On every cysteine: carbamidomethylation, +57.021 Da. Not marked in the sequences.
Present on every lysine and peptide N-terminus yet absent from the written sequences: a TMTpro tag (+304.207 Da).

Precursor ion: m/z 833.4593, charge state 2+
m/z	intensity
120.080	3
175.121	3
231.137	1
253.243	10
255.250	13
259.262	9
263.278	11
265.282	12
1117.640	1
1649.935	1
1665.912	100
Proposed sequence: EDINFILNEVR
Estimated confidence: low, 60%
Matched peaks: {"p": 1665.912, "y1": 175.121, "imm(F)": 120.080, "y9": 1117.640}

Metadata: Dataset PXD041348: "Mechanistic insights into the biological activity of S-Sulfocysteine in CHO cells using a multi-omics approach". The sample under study is from Cricetulus griseus. Conditions of this sample: run type: fraction series; strain: CHO-K1 GS; material: cells; extract: tryptic peptides, high pH reversed-phase fraction; fraction: fraction 2. Proteins were subjected to digestion with trypsin. MS used: timsTOF Pro.